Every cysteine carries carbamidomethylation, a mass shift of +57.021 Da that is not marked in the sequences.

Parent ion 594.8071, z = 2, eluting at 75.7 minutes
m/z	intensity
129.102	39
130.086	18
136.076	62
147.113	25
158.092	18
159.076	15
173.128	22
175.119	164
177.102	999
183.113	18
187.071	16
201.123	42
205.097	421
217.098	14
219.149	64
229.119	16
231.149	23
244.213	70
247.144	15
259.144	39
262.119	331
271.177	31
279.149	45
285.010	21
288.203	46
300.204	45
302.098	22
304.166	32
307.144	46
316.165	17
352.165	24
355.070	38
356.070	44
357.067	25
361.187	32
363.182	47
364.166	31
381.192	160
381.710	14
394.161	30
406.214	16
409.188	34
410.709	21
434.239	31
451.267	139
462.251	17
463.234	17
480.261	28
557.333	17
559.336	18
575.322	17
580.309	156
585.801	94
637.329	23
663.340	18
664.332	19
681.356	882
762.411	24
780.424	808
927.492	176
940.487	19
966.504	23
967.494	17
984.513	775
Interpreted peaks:
mz,ion
136.076,imm(Y)
158.092,y1-NH3
173.128,internal VT-CO
175.119,y1
177.102,a2
183.113,internal VT-H2O
201.123,internal VT
205.097,b2
219.149,internal FV-CO
247.144,internal FV
262.119,b3
271.177,y2-NH3
288.203,y2
304.166,internal GFV
352.165,internal FGF
381.192,a4
381.710,y6-H2O(2+)
394.161,internal TEY
409.188,b4
434.239,y3-NH3
451.267,y3
580.309,y4
585.801,prec-H2O(2+)
663.340,y5-H2O
664.332,y5-NH3
681.356,y5
762.411,y6-H2O
780.424,y6
927.492,y7
966.504,y8-H2O
967.494,y8-NH3
984.513,y8
ID: GFGFVTEYLR 99%
Intensity explained: 87% | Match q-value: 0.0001 | Protein: SPRY domain-containing protein (EHI_166970, C4LY99) | Residues: 132-141

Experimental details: Source species: Entamoeba histolytica HM-1:IMSS. Sample details: strain: HM-1:IMSS; material: trophozoites; genotype: empty vector (pEhEx-HA mock); treatment: DSP crosslinking; medium: BIS medium; extract: anti-HA co-immunoprecipitation eluate. Enzymatic digestion was performed using trypsin. MS/MS acquired on Orbitrap Fusion Lumos.